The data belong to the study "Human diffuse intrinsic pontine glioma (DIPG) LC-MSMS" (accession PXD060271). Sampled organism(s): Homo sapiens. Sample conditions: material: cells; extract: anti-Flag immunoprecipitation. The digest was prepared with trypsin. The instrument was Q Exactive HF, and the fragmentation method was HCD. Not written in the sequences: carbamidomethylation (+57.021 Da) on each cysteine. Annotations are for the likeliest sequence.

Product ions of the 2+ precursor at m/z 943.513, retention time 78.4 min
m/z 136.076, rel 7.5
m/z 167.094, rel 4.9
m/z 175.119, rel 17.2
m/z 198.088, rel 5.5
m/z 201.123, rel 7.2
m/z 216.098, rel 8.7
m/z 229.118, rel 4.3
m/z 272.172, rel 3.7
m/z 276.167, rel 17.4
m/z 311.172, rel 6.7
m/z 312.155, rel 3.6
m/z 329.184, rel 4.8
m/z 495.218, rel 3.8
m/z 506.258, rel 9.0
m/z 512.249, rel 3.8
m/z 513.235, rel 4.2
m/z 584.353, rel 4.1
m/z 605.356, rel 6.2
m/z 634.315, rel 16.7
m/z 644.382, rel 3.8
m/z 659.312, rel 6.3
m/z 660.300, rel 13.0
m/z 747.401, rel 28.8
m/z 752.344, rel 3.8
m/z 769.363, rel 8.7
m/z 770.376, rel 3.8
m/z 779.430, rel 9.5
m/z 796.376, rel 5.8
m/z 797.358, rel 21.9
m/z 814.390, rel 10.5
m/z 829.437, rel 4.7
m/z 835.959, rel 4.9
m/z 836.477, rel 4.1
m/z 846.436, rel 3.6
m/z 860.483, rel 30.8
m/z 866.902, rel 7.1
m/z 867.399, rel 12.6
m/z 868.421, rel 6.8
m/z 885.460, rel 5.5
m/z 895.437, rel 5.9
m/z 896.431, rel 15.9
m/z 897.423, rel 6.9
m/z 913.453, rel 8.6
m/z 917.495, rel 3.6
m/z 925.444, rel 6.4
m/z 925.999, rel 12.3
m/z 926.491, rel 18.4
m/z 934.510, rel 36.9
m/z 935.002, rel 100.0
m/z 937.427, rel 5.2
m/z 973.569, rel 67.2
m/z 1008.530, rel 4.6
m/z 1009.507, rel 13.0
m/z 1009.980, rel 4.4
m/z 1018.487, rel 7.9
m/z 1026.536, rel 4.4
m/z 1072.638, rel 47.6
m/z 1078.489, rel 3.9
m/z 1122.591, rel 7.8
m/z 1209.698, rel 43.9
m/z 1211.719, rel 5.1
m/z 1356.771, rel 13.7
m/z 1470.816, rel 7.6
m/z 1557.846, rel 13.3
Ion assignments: 175.119 [y1], 276.167 [y2], 506.258 [y4], 634.315 [y5], 747.401 [y6], 860.483 [y7], 973.569 [y8], 1072.638 [y9], 1209.698 [y10], 605.356 [y10^2+], 1356.771 [y11], 1470.816 [y12], 1557.846 [y13], 779.430 [y13^2+], 835.959 [y14^2+], 216.098 [b2], 329.184 [b3], 814.390 [b7], 913.453 [b8], 1026.536 [b9], 198.088 [b2-18], 311.172 [b3-18], 312.155 [b3-17], 512.249 [b5-18], 513.235 [b5-17], 659.312 [b6-18], 660.300 [b6-17], 796.376 [b7-18], 797.358 [b7-17], 895.437 [b8-18], 896.431 [b8-17], 1008.530 [b9-18], 1009.507 [b9-17], 1122.591 [b10-17], 885.460 [a8], 934.510 [prec-18^2+], 935.002 [prec-17^2+], 201.123 [int(SI)]
Top candidate: QSISNFHVLLLQTETR - confident
PTMs: none
Chemical formula: C83H136N24O26
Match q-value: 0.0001
Measured neutral mass: 1885.011 Da
Stretches of unproven order: Q1-S2, T13-E14